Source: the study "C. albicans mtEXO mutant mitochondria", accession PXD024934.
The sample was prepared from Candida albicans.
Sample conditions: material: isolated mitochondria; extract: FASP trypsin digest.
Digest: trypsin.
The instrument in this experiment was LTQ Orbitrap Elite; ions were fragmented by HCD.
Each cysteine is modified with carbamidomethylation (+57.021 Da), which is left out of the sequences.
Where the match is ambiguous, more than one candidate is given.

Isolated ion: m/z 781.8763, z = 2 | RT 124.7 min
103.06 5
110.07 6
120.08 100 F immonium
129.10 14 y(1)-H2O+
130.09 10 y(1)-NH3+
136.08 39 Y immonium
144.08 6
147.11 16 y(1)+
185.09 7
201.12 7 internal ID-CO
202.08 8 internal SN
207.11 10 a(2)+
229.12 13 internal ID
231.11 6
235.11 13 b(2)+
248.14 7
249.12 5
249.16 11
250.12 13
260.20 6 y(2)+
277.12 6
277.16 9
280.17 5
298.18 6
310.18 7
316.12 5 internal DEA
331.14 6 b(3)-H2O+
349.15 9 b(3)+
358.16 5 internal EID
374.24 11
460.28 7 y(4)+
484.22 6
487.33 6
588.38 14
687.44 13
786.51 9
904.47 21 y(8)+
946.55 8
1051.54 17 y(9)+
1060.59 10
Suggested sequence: FSNYFSEIDEAIK
Confidence in the match: firm, 99%
Modifications: none
Formula: C72H103N15O24
Calculated monoisotopic mass: 1561.7300 Da
Precursor error: +5.1 ppm
Source protein: Regulator of cytoskeleton and endocytosis RVS161 (RVS161, Q5AFE4)
Residues: 123-135
Taxon: Candida albicans
Observed mass: 1561.738 Da